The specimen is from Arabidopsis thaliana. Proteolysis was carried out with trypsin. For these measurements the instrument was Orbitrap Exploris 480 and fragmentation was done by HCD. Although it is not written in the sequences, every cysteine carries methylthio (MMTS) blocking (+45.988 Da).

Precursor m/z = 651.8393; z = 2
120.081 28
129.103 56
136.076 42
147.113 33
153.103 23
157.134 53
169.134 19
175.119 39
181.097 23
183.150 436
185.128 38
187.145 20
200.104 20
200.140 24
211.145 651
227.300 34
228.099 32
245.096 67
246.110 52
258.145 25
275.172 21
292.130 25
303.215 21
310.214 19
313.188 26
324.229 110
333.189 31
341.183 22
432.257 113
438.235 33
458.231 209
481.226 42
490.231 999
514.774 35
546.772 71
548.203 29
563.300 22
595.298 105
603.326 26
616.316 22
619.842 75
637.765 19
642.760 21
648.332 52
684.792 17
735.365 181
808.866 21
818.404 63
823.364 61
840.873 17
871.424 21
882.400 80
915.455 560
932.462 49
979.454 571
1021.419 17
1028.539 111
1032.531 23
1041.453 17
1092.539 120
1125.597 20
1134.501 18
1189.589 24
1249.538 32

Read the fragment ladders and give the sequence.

Precursor at m/z 651.8393 and 2+, hence neutral mass 1301.664 Da.

The y ladder begins at 19.018 (water plus a proton) and is read from the C-terminus:
y1 175.119: +156.101 = R
y3 333.189: +158.070 = maybe A + S, or G + T; order not shown
y4 432.257: +99.068 = V
y6 648.332: +216.075 = maybe D + T, or E + S; order not shown
y7 735.365: +87.033 = S
y8 882.400: +147.035 = M(+15.99)
y9 979.454: +97.054 = P
y10 1092.539: +113.085 = L/I
y11 1189.589: +97.050 = P
From: last y ion; to: whole peptide (MH+); difference: 113.08 = L/I

b ladder from the N-terminus, baseline proton = 1.007:
b2 211.145: +210.138 = maybe L/I + P; order not shown
b3 324.229: +113.084 = L/I
b? 871.424: +547.195 = a gap that this step does not resolve

What the steps support is LPLPM[Oxidation]S[216.075]V[158.070]R; they leave the rest open. Read L as L or I.

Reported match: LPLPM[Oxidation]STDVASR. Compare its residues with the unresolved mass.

TD accounts for the 216.075 gap (calc. 216.075).
AS accounts for the 158.070 gap (calc. 158.069).
The whole peptide comes to 1301.665 Da, against 1301.664 measured.

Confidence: secure, 99%
Identified fragments: y1+ = 175.119; a2+ = 183.150; b2+ = 211.145; internal-PM[Oxidation] = 245.096; internal-VAS = 258.145; b3+ = 324.229; y3+ = 333.189; y4+ = 432.257; y9-CH4SO++ = 458.231; y9-H2O++ = 481.226; y9++ = 490.231; y10-CH4SO++ = 514.774; y10++ = 546.772; internal-PM[Oxidation]STD = 548.203; y11-CH4SO++ = 563.300; y11++ = 595.298; prec-CH4SO++ = 619.842; y6+ = 648.332; y7+ = 735.365; y8-CH4SO+ = 818.404; b8+ = 871.424; y8+ = 882.400; y9-CH4SO+ = 915.455; y9+ = 979.454; y10-CH4SO+ = 1028.539; y10+ = 1092.539; y11-CH4SO+ = 1125.597; y11+ = 1189.589